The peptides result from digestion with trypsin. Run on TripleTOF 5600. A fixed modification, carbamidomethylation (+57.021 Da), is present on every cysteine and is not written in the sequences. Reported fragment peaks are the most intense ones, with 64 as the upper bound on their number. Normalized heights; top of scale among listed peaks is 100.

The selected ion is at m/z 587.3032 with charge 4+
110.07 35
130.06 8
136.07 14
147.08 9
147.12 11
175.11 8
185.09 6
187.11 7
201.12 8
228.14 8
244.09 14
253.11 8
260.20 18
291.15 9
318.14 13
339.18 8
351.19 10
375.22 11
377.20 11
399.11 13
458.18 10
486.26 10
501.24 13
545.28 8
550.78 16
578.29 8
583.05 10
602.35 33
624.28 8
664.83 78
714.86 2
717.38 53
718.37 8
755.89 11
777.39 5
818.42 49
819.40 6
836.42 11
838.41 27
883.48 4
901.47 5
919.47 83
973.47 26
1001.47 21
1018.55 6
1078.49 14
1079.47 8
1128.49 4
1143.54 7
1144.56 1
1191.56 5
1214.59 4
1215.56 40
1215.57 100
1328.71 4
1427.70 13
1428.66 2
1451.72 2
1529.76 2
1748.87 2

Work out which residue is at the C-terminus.
Lysine, symbol K.

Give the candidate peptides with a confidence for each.
HGRPFWGYVDLVTTDVQDIK [99%]

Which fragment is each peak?
y2 260.20, y3 375.22, y5 602.35, y6 717.38, y7 818.42, y8 919.47, y9 1018.55, b3 351.19, b7 838.41, b8 1001.47, b8^2 501.24, b9^2 550.78, b10 1215.57, b11^2 664.83, b12 1427.70, y4-NH3 486.26, y8-H2O 901.47, y12-NH3 1328.71, b5-NH3 578.29, b13-H2O^2 755.89, a8 973.47, prec-NH3^4 583.05, Imm-H 110.07